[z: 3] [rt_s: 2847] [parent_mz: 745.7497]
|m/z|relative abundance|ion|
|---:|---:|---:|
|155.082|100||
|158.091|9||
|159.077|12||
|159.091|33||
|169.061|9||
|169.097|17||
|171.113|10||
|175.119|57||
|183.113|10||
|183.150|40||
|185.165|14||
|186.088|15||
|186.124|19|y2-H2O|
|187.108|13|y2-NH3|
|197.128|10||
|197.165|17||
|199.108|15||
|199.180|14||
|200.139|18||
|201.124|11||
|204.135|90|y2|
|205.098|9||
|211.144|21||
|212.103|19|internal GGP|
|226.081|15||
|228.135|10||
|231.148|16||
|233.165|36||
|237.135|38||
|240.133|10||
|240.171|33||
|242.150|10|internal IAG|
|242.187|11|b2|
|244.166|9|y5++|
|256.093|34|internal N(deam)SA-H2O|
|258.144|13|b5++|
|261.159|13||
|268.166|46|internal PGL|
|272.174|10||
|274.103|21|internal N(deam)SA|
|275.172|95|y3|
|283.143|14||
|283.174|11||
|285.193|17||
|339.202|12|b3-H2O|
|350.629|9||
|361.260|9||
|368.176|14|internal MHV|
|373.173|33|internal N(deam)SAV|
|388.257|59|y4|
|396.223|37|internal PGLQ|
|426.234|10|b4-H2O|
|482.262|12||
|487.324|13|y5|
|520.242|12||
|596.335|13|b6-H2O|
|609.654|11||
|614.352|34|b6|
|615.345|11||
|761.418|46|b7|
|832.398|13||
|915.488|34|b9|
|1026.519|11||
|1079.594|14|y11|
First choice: KIN(deam)SAVFPGLQGGPLMHVIAGK (likely, 75%) or anything else (unlikely, 25%)

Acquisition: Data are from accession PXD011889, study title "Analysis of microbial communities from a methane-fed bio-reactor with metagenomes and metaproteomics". Microbial communities from a methane-fed bioreactor using selenate as the electron acceptor were studied to link community members to methane oxidation and selenate reduction. Metagenomes from biological replicates served as the protein database for metaproteomic detection of expressed proteins. Digest: trypsin. The instrument was Q Exactive Plus, and the fragmentation method was HCD.